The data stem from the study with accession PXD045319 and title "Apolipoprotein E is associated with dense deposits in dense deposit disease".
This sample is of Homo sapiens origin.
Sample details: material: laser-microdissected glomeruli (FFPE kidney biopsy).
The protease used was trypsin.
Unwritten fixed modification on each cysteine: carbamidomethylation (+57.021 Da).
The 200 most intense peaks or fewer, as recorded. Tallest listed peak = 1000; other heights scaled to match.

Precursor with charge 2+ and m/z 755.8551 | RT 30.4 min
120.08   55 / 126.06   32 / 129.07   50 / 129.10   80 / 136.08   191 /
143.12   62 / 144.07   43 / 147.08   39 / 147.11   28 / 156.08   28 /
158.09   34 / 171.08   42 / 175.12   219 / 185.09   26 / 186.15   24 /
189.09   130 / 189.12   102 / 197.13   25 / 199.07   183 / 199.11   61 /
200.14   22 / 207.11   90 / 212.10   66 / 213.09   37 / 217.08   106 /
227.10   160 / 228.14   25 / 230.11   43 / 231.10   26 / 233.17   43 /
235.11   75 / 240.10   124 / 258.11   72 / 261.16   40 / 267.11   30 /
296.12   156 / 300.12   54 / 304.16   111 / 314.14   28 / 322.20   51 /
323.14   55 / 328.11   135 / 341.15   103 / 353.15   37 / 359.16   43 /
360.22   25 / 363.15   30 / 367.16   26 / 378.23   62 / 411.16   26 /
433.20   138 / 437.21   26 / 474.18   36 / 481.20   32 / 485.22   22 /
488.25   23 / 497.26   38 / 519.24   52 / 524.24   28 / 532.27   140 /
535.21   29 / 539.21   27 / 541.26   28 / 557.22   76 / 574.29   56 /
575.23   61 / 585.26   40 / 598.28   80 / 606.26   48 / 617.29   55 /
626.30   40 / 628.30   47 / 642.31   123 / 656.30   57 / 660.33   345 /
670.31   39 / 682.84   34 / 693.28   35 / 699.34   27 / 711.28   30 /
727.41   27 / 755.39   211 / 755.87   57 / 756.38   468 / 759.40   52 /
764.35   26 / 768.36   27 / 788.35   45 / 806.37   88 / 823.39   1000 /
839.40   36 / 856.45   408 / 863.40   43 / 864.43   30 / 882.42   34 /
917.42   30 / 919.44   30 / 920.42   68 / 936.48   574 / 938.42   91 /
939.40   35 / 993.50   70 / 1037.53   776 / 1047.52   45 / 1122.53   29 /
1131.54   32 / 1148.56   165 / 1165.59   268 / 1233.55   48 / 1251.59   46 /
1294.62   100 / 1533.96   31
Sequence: DTEQTLYQVQ(deam)ER (99%)
Elemental formula: C63H99N17O26 | Explained intensity: 55% | Cleavages seen: 10 of 11 | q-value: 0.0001 | Organism: Homo sapiens | Measured neutral mass: 1509.696 Da | Stretches of unproven order: D1-T2
Assignments:
- y1, 175.12
- y2, 304.16
- y3, 433.20
- y4, 532.27
- y5, 660.33
- y6, 823.39
- y7, 936.48
- y8, 1037.53
- y9, 1165.59
- y10, 1294.62
- b2, 217.08
- b4, 474.18
- b5, 575.23
- y1-NH3, 158.09
- y6-NH3, 806.37
- y7-NH3, 919.44
- y9-NH3, 1148.56
- y9-H2O²⁺, 574.29
- b2-H2O, 199.07
- b3-H2O, 328.11
- b5-H2O, 557.22
- b6-H2O, 670.31
- a2, 189.09
- int QV-CO, 200.14
- int QT-H2O, 212.10
- int TE-H2O, 213.09
- int QV, 228.14
- int QT, 230.11
- int TE, 231.10
- int EQ-H2O, 240.10
- int EQ, 258.11
- int TEQ-H2O, 341.15
- int TEQ, 359.16
- imm Y, 136.08